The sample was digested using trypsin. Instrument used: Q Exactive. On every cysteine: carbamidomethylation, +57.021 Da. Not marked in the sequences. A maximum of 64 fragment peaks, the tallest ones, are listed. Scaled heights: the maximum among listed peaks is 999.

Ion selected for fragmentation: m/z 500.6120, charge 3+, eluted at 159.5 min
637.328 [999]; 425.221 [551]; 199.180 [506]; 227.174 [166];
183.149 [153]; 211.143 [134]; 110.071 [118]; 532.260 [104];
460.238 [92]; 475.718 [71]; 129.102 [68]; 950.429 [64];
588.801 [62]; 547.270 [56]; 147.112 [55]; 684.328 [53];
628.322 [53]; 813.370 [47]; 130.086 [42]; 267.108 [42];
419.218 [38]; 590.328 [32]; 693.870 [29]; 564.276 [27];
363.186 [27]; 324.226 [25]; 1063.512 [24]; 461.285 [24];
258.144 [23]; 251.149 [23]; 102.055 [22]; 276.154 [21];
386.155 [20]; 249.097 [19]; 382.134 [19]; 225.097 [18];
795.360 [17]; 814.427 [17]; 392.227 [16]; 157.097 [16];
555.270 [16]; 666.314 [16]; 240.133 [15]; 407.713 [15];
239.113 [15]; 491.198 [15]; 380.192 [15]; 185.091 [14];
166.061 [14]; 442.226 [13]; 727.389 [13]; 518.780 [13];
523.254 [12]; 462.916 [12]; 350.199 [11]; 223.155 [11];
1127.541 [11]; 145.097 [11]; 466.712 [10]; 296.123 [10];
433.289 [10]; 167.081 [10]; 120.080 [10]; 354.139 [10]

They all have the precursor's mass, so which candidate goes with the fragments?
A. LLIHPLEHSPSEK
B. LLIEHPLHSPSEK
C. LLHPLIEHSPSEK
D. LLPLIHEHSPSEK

D

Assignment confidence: high
Peaks accounted for: 102.06 = imm E, 110.07 = imm H, 129.10 = y1-H2O, 130.09 = y1-NH3, 147.11 = y1, 157.10 = int. SP-CO, 167.08 = int. SP-H2O, 183.15 = int. LP-CO, 185.09 = int. SP, 199.18 = a2, 211.14 = int. LP, 223.16 = int. IH-CO, 225.10 = int. HS, 227.17 = b2, 239.11 = int. HE-CO, 249.10 = int. HE-H2O, 251.15 = int. IH, 258.14 = y2-H2O, 267.11 = int. HE, 276.15 = y2, 324.23 = b3, 354.14 = int. EHS, 363.19 = y3, 380.19 = int. IHE, 425.22 = y11^3, 442.23 = y4-H2O, 460.24 = y4, 461.29 = int. PLIH, 462.92 = y12^3, 466.71 = y8-H2O^2, 475.72 = y8^2, 491.20 = int. HEHS, 523.25 = y9-H2O^2, 532.26 = y9^2, 547.27 = y5, 588.80 = y10^2, 590.33 = int. PLIHE, 628.32 = y11-H2O^2, 637.33 = y11^2, 666.31 = y6-H2O, 684.33 = y6, 693.87 = y12^2, 727.39 = int. PLIHEH, 795.36 = y7-H2O, 813.37 = y7, 950.43 = y8, 1063.51 = y9